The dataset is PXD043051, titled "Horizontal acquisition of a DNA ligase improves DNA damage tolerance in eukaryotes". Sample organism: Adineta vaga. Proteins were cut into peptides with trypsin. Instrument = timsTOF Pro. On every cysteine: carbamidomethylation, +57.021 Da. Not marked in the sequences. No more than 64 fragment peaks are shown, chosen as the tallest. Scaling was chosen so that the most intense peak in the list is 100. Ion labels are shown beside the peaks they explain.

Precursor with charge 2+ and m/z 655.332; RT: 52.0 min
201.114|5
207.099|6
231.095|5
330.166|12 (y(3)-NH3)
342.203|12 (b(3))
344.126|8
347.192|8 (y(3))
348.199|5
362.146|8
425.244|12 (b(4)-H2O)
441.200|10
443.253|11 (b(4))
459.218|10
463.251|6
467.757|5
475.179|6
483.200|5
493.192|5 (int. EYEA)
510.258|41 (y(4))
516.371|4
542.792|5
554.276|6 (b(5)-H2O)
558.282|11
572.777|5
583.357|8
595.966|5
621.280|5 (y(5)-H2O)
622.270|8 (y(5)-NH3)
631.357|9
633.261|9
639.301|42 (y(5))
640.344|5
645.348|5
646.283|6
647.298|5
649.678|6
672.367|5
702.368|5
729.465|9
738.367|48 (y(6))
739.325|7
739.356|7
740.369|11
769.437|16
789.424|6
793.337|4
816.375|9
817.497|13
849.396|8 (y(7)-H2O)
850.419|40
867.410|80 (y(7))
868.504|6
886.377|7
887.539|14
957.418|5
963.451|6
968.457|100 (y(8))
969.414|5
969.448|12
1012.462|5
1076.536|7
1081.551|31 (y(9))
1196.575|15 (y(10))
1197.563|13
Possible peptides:
  LDITEVEYEAK [confident, 99%]
Monoisotopic mass: 1308.6449 Da
Backbone bonds with an ion: 8 of 10
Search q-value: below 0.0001
Precursor neutral mass: 1308.649 Da
Order not fixed by the main ion series: E9-K11